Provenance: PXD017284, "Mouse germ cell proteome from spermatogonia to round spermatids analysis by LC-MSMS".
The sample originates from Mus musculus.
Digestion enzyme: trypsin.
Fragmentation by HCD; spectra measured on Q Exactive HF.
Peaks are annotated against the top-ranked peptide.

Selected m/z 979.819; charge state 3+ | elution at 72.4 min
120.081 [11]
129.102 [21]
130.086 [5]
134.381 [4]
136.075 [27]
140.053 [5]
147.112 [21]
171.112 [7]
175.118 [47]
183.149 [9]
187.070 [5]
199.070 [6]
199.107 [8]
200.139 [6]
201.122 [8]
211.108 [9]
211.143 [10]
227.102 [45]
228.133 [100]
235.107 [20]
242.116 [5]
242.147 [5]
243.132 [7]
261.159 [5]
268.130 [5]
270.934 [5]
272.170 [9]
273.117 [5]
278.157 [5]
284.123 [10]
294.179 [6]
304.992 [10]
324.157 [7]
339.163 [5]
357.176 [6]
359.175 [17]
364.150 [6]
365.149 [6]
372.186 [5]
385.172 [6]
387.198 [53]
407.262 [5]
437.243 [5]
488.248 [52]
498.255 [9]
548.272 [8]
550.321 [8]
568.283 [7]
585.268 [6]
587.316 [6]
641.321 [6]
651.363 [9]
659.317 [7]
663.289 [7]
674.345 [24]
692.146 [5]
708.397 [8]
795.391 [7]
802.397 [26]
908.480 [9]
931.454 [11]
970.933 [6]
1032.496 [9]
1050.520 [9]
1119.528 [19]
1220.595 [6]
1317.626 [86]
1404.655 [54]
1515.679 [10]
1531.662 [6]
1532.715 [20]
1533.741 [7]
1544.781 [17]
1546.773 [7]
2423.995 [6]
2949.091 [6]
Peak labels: 171.112 internal-PT-CO; 175.118 y1+; 183.149 internal-PL-CO; 199.107 internal-PT; 200.139 a2+; 201.122 internal-VT; 211.108 b2-NH3+; 211.143 internal-PL; 227.102 internal-PE; 228.133 b2+; 243.132 internal-EI; 273.117 y2-NH3+; 284.123 internal-GPE; 324.157 internal-PEP; 359.175 b3+; 385.172 internal-TGPE; 387.198 y3+; 488.248 y4+; 550.321 internal-PEPLL; 585.268 b5+; 587.316 y5+; 659.317 y12++; 674.345 y6+; 802.397 y7+; 908.480 b8+; 931.454 y8+; 1032.496 y9+; 1119.528 y10+; 1317.626 y12+; 1404.655 y13+; 1515.679 y14-NH3+; 1532.715 y14+
Assignment: VQMPEPLLTGPEIQSPTSTEQSVTPDR - confident, 99%
Mods: none | Intensity explained: 66% | Cleavages seen: 16 of 26 | Protein match: Mediator of DNA damage checkpoint protein 1 (Mdc1, Q5PSV9) | Order not shown by the fragments: V1-Q2, P4-E5, P6-L8, T9-I13, P16-T17, P25-D26